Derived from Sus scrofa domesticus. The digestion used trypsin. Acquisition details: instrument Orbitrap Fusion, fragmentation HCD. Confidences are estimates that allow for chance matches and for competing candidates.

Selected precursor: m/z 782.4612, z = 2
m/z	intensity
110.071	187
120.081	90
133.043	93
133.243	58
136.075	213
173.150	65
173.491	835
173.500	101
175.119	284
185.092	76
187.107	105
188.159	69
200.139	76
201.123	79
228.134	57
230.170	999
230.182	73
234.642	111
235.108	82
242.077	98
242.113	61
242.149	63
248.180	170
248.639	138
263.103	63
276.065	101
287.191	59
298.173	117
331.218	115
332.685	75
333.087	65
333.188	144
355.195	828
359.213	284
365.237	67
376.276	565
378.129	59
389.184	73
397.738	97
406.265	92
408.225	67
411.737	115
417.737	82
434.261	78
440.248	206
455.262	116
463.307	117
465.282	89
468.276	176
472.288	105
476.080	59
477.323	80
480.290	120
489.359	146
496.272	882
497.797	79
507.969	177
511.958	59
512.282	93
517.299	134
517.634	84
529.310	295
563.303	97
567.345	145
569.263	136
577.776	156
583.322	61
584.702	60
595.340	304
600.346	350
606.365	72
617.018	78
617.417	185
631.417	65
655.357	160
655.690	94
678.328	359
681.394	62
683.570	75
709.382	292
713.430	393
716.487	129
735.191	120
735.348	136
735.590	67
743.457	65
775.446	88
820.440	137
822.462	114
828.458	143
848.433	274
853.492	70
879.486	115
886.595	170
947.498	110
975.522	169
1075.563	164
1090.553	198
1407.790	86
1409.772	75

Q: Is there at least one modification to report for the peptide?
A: Yes. The peptide carries the following: a TMT 6/10/11-plex tag on the N-terminus and a TMT 6/10/11-plex tag on K10.

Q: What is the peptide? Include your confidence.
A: {"(tmt)-GFEDGIVQLK(tmt)": 0.99}

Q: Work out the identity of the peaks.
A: 376.276 (y_1+), 489.359 (y_2+), 617.417 (y_3+), 716.487 (y_4+), 886.595 (y_6+), 287.191 (b_1+), 434.261 (b_2+), 563.303 (b_3+), 678.328 (b_4+), 735.348 (b_5+), 848.433 (b_6+), 947.498 (b_7+), 1075.563 (b_8+), 406.265 (a_2+), 820.440 (a_6+), 120.081 (immonium F), 230.170 (cleaved tag)
Probable co-eluting peptide: (tmt)-EHVNLGC(cam)DVDFDIAGPSIR/3 at m/z 781.73, with 175.119 (y_1+), 472.288 (y_4+), 496.272 (b_2+), 529.310 (y_5+), 595.340 (b_3+), 600.346 (y_6+), 709.382 (b_4+), 713.430 (y_7+), 822.462 (b_5+), 828.458 (y_8+), 879.486 (b_6+), 975.522 (y_9+), 1090.553 (y_10+)